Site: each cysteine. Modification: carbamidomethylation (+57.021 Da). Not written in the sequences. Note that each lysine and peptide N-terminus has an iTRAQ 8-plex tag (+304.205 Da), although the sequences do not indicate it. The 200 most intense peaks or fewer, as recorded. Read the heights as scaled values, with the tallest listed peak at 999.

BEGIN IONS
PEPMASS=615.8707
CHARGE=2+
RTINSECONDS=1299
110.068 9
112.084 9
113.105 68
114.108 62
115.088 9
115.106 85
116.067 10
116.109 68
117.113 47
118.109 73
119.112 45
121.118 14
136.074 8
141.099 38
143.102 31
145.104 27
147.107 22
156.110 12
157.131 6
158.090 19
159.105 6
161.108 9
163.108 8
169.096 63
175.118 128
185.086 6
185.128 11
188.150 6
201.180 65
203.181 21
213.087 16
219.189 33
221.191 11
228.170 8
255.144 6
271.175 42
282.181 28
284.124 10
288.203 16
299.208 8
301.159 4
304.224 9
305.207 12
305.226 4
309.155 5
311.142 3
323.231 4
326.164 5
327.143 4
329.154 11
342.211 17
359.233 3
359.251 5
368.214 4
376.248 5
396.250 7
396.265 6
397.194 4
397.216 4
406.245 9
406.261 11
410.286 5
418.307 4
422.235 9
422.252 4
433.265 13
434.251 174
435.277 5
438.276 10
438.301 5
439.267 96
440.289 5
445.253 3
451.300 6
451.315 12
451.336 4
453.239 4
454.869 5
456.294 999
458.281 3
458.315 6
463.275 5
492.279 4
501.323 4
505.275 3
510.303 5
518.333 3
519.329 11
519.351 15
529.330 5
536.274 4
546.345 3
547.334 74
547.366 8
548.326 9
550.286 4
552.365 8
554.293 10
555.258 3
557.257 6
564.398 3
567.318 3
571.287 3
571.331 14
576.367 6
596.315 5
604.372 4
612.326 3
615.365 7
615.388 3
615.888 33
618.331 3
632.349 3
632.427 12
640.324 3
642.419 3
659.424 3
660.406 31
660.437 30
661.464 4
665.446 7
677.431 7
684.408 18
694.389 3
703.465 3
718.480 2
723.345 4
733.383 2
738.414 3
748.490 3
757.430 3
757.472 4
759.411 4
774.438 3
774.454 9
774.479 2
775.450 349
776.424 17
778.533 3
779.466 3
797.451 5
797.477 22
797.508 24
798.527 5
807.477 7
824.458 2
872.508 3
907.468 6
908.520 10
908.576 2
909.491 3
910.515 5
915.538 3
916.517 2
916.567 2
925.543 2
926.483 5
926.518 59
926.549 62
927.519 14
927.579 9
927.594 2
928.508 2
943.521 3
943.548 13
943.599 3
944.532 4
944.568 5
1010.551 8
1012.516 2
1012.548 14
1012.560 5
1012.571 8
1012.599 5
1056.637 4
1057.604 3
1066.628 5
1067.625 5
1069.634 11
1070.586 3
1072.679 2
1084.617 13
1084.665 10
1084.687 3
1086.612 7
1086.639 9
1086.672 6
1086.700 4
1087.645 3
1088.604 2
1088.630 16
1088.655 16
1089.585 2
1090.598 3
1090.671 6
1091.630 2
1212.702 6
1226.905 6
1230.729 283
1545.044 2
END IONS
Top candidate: ELLDPAIR
Probability: 99%
Mods: only the fixed ones | Mass error: -1.5 ppm | Matched intensity: 69% | Precursor neutral mass: 1229.727 Da | Order taken from the database: none
What each peak is:
  456.294 y4
  775.450 b4
  1230.729 prec
  434.251 b1
  175.118 y1
  439.267 y4-17
  115.106 reporter
  547.334 b2
  118.109 reporter
  113.105 reporter
  116.109 reporter
  169.096 int PA
  114.108 reporter
  117.113 reporter
  119.112 reporter
  271.175 y2-17
  282.181 int PAI
  797.477 y7
  158.090 y1-17
  684.408 y6
  342.211 y3-17
  213.087 int DP
  288.203 y2
  519.351 a2
  121.118 reporter
  571.331 y5
  943.548 b6
  632.427 a3
  185.128 int AI
  406.261 a1
  284.124 int DPA
  554.293 y5-17
  529.330 b2-18
  1056.637 b7
  757.430 b4-18
  779.466 y7-18
  872.508 b5
  642.419 b3-18
  925.543 b6-18

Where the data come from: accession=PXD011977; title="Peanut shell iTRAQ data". Material from Arachis hypogaea was analysed. The sample: run type: fraction series; material: shell; extract: high-pH reversed-phase peptide fraction; itraq channels: mixed treatment conditions. The enzyme used for digestion was trypsin. Acquisition was done on TripleTOF 5600.